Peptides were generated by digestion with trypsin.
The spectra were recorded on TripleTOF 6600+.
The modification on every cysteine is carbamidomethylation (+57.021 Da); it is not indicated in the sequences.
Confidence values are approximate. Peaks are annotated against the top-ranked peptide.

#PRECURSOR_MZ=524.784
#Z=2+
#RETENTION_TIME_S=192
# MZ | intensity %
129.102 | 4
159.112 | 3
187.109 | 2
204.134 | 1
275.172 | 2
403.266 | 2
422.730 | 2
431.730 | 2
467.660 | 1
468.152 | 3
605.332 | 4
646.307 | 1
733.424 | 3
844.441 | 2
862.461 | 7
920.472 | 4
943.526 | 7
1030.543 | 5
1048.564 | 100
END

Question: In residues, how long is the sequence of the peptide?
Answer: It contains 10 residues.

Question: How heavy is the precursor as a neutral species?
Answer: In daltons, 1047.553, from (m/z − 1.00728) × 2.

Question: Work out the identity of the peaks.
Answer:
y2 204.134
y3 275.172
y4 403.266
y6 605.332
y7 733.424
y8 862.461
y8(2+) 431.730
b2 187.109
b6 646.307
y1-18 129.102
y8-18 844.441
y8-18(2+) 422.730
y9-18 943.526
a2 159.112
precursor 1048.564

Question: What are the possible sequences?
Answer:
1. SVEKSDKAGK	99%

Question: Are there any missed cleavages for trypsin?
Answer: Missed cleavage count: 2; located after K4 and K7.

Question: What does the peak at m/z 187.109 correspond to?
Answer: m/z 187.109 represents b2, namely the first 2 residues (SV), charge 1+.

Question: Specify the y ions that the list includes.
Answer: y2, y3, y4, y6, y7 and y8.